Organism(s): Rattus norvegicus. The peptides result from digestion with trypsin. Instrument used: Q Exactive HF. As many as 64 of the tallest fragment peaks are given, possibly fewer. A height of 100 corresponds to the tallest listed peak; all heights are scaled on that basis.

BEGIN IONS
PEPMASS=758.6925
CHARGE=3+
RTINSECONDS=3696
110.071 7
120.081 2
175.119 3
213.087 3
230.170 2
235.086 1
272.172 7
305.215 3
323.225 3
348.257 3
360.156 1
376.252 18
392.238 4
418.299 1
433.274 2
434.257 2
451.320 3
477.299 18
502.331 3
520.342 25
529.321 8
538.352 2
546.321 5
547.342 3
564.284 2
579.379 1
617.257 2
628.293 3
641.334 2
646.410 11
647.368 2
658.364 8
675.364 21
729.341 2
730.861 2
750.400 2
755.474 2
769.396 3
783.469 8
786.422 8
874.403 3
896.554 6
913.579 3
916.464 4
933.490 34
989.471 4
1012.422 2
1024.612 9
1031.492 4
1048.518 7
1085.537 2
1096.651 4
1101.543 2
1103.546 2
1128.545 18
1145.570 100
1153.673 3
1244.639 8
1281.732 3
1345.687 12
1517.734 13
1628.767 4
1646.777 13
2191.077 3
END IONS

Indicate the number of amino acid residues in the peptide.
17 residues long.

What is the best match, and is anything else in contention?
[TMTpro]-ATC[Trioxidation]EGDTVPDFQETRPR
How sure: fairly confident, 90%
Other contenders: none found

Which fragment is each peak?
mz,ion
175.119,y1
272.172,y2
529.321,y4
658.364,y5
786.422,y6
933.490,y7
1048.518,y8
1145.570,y9
1244.639,y10
1345.687,y11
730.861,y12(2+)
1517.734,y13
1646.777,y14
376.252,b1
477.299,b2
628.293,b3
641.334,y5-NH3
769.396,y6-NH3
916.464,y7-NH3
1031.492,y8-NH3
1128.545,y9-NH3
564.284,y9-H2O(2+)
1628.767,y14-H2O
1012.422,b7-H2O
348.257,a1
213.087,internal-PD
360.156,internal-PDF
617.257,internal-PDFQE
120.081,imm. F
305.215,cleaved tag